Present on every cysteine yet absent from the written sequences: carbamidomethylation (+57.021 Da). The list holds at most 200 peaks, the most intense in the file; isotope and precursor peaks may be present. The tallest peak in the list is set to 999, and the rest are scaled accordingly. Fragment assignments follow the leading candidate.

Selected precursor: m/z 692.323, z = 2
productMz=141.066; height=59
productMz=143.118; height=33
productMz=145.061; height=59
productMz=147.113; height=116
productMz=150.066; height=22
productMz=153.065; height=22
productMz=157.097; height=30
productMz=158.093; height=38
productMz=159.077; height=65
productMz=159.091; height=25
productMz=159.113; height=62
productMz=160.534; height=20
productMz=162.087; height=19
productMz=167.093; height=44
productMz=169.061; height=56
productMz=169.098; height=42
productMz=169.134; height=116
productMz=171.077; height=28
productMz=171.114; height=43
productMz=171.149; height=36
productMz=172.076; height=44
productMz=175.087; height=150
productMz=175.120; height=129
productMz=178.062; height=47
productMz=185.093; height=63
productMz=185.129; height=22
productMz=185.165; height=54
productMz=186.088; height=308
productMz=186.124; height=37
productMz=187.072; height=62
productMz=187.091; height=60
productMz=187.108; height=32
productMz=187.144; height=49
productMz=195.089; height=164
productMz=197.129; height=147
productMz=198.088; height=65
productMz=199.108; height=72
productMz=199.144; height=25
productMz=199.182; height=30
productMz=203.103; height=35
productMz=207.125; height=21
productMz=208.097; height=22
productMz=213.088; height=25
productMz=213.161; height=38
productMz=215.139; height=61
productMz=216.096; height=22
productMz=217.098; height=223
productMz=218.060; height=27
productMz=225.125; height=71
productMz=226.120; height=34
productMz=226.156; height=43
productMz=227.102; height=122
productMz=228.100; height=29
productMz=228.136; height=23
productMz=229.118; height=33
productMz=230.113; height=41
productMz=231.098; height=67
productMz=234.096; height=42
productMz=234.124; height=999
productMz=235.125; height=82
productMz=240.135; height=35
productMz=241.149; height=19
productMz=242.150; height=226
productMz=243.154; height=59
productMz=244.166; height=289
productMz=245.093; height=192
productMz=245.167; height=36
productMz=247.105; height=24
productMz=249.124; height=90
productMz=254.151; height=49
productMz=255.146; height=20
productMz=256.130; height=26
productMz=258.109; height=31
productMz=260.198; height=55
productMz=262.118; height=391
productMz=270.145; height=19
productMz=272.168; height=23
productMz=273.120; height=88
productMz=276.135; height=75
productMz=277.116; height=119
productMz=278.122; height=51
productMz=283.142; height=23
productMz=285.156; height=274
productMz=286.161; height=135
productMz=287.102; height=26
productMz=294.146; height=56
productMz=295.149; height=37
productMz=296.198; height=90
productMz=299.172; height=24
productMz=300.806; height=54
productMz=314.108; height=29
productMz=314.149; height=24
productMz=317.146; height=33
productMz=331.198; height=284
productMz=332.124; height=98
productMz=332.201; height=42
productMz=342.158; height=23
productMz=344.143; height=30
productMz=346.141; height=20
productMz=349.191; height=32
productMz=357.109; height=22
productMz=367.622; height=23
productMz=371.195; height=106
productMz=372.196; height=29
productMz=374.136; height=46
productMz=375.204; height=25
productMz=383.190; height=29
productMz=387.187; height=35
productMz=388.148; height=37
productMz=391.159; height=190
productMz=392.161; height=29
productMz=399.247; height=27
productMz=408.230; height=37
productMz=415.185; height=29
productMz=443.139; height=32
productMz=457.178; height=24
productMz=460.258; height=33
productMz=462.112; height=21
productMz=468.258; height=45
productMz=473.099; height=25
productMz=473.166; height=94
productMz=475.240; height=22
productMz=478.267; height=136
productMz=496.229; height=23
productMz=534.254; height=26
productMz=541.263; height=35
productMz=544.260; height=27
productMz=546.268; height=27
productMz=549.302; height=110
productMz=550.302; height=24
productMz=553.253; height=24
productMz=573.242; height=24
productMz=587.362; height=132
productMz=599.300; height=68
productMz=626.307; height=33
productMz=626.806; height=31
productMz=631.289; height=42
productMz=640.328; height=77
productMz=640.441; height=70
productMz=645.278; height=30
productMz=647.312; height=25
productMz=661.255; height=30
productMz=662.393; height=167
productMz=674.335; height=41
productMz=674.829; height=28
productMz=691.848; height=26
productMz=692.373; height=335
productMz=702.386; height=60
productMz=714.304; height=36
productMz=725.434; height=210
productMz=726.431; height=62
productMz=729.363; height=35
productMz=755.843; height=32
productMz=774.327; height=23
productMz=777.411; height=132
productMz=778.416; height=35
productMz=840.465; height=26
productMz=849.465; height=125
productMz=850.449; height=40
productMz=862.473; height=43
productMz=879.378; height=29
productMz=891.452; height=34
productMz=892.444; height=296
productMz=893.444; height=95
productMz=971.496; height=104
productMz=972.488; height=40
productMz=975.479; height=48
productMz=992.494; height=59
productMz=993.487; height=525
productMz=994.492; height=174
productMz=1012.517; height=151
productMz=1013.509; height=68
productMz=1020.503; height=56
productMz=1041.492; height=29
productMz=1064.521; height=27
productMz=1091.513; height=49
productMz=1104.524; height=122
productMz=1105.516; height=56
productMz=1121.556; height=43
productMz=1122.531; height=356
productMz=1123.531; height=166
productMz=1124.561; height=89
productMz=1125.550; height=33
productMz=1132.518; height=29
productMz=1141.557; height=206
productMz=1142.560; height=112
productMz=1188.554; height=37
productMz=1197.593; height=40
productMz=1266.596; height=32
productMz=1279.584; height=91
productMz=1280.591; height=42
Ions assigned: [(147.113, "y1"), (157.097, "internal SP-CO"), (185.093, "internal SP"), (185.129, "internal LA"), (203.103, "internal ET-CO"), (213.088, "internal ET-H2O"), (226.156, "y2-H2O"), (229.118, "internal DL"), (231.098, "internal ET"), (234.124, "a2"), (235.125, "a2 isotope"), (244.166, "y2"), (245.093, "b2-NH3"), (245.167, "y2 isotope"), (249.124, "internal FE-CO"), (262.118, "b2"), (277.116, "internal FE"), (278.122, "internal FE isotope"), (331.198, "y3"), (332.201, "y3 isotope"), (344.143, "internal N[+0.9840]DL"), (374.136, "b3-NH3"), (391.159, "b3"), (392.161, "b3 isotope"), (415.185, "internal N[+0.9840]DLA"), (460.258, "y4-H2O"), (478.267, "y4"), (549.302, "y5"), (550.302, "y5 isotope"), (553.253, "y10-NH3²⁺"), (626.307, "y11-H2O²⁺"), (626.806, "y11-H2O²⁺ isotope"), (662.393, "y6"), (777.411, "y7"), (778.416, "y7 isotope"), (892.444, "y8"), (893.444, "y8 isotope"), (975.479, "y9-H2O"), (993.487, "y9"), (994.492, "y9 isotope"), (1104.524, "y10-H2O"), (1122.531, "y10"), (1123.531, "y10 isotope")]
Proposed peptides:
#1 NFETN[+0.9840]DLAFSPK, probability 0.99
Modified residues: deamidation on N5 | Chemical formula: C62H90N14O22 | Calculated mass: 1382.6354 Da | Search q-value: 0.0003 | From protein: 2-Hydroxyacid oxidase 1 (Hao1, B0BNF9) | Position in protein: 185-196 | Stretches of unproven order: N1-F2

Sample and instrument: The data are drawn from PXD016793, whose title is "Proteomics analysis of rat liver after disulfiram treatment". Source organism: Rattus norvegicus. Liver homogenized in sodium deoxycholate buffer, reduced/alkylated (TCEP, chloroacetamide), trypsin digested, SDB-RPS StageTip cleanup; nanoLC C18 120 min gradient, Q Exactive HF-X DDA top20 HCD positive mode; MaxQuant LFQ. The digesting enzyme was trypsin. These are HCD spectra.